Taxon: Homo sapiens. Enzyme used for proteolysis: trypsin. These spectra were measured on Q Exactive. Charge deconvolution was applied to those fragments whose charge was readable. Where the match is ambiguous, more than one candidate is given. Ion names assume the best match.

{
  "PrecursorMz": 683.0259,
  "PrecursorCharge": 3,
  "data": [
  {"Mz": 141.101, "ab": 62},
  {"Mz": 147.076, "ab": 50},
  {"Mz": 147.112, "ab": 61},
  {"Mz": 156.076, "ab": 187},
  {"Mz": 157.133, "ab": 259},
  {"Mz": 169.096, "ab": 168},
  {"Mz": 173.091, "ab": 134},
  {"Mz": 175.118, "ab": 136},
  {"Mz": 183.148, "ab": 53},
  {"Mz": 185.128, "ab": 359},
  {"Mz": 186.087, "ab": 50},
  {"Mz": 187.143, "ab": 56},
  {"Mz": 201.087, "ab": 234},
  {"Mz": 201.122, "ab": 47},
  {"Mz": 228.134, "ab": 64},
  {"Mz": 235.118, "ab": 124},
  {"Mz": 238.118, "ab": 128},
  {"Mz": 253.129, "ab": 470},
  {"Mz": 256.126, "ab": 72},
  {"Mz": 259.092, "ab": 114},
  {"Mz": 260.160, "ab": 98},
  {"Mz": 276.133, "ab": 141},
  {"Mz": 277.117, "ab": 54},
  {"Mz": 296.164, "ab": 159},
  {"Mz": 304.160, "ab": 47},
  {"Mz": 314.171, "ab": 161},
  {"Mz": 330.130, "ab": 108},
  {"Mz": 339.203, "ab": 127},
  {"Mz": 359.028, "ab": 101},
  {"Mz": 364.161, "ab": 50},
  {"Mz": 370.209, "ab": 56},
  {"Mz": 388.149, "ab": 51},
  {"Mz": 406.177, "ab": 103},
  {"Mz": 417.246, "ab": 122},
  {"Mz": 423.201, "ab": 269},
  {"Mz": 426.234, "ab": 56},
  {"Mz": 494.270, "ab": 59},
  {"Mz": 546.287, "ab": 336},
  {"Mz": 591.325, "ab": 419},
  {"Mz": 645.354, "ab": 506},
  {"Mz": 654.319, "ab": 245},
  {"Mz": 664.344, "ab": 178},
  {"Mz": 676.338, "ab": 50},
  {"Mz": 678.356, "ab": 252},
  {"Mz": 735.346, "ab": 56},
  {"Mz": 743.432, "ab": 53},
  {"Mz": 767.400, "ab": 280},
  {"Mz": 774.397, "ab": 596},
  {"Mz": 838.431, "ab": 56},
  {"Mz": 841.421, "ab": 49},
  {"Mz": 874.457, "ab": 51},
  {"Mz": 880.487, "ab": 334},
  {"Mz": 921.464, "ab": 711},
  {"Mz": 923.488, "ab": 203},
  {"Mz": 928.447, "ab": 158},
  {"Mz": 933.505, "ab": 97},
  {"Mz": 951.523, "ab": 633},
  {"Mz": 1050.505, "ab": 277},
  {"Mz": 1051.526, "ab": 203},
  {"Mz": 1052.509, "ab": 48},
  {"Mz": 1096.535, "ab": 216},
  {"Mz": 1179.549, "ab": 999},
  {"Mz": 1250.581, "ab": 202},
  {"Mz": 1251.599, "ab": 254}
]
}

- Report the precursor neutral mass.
  2046.056 Da. Working: subtract the proton mass 1.00728 from the m/z, then multiply by 3.

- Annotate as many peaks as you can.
  951.523 -> b_9, 253.129 -> y_2, 591.325 -> y_5, 880.487 -> b_8, 767.400 -> b_7, 678.356 -> y_6, 654.319 -> b_6, 1096.535 -> y_10, 156.076 -> y_1, 296.164 -> y_5^2+, 928.447 -> y_8, 339.203 -> PIQ internal, 235.118 -> y_2-18, 933.505 -> b_9-18, 494.270 -> y_4, 426.234 -> SPIQ internal, 364.161 -> y_3-17, 841.421 -> y_7

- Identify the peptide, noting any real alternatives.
  TSSIHQLIAPASYSPIQPH
Confidence: 99%
Competing matches: none found

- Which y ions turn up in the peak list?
  y1, y2, y4, y5, y6, y7, y8 and y10.

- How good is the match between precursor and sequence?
  Calculated m/z 683.0251 implies an error of +1.2 ppm.